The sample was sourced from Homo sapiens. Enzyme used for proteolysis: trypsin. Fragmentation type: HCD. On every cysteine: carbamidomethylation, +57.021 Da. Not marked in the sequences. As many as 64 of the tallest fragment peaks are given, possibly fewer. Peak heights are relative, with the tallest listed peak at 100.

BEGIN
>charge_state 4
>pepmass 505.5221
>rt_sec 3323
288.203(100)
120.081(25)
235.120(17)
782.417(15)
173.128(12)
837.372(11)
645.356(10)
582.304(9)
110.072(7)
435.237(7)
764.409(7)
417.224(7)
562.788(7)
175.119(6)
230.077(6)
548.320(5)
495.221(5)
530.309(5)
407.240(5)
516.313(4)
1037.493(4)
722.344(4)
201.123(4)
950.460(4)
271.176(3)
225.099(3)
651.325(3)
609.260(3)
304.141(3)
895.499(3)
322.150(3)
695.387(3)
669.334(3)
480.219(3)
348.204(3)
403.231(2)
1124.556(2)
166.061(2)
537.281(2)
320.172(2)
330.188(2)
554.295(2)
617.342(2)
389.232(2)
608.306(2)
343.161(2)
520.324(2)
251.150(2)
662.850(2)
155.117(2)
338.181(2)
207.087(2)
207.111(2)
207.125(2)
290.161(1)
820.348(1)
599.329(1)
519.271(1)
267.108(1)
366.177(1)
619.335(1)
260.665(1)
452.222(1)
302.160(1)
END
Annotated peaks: 175.119 = y1 +R, 288.203 = y2 +L, 403.231 = y3 +D, 516.313 = y4 +L, 645.356 = y5 +E, 662.850 = y11^2+, 348.204 = b3 +IPH, 435.237 = b4 +S, 548.320 = b5 +I, 695.387 = b6 +F, 782.417 = b7 +S, 895.499 = b8 +L, 1124.556 = b10 +N(+0.98)N, 562.788 = b10^2+, 619.335 = b11^2+ +L, 271.176 = y2-NH3, 330.188 = b3-H2O, 417.224 = b4-H2O, 530.309 = b5-H2O, 764.409 = b7-H2O, 407.240 = a4, 520.324 = a5, 173.128 = SI-CO internal, 201.123 = SI internal, 207.087 = HS-H2O internal, 207.125 = PH-CO internal, 225.099 = HS internal, 230.077 = N(+0.98)N internal, 235.120 = PH internal, 251.150 = LH internal, 267.108 = HE internal, 304.141 = PHS-H2O internal, 320.172 = HSI-H2O internal, 322.150 = PHS internal, 338.181 = HSI internal, 343.161 = LN(+0.98)N internal, 480.219 = N(+0.98)NLH internal, 495.221 = HELD internal, 582.304 = PHSIF internal, 669.334 = PHSIFS internal, 110.072 = imm. H, 120.081 = imm. F
ID: IPHSIFSLN(+0.98)NLHELDLR, low; IPHSIFSLNN(+0.98)LHELDLR, low
Same sequence; the site is what is uncertain.
From protein: Volume-regulated anion channel subunit LRRC8B (LRRC8B, Q6P9F7)
Residues: 600-616
Neutral mass: 2018.059 Da